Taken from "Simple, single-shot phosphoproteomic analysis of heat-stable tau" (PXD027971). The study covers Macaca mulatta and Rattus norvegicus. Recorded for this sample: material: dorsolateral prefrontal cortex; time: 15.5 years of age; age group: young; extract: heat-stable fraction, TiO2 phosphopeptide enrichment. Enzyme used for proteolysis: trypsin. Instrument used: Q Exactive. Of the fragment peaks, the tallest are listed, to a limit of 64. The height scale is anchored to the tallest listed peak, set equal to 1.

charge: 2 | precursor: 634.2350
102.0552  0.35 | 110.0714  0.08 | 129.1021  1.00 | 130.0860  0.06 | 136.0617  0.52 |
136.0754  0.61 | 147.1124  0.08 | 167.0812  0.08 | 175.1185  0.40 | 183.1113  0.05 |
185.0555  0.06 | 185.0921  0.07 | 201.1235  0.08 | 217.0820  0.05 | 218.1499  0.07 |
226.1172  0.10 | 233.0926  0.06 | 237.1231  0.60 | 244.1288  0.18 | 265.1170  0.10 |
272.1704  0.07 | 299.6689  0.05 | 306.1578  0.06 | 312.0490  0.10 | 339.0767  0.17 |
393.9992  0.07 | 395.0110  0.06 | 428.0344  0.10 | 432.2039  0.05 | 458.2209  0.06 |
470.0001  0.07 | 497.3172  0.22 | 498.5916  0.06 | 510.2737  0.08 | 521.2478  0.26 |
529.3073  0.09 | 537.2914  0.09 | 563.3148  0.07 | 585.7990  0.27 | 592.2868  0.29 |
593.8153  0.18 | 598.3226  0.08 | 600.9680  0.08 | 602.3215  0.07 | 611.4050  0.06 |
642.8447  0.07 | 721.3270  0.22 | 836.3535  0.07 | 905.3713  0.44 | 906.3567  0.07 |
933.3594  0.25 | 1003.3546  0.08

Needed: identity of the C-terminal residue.
Arginine [R].

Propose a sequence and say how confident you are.
- TYS[Phospho]DEASQMR 99%

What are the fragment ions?
y1+ at 175.1185, y2+ at 306.1578, y4+ at 521.2478, y5+ at 592.2868, y6+ at 721.3270, y7+ at 836.3535, y8+ at 1003.3546, b2+ at 265.1170, y8-H3PO4+ at 905.3713, a2+ at 237.1231, imm E at 102.0552, imm Y at 136.0754

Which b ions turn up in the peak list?
b2.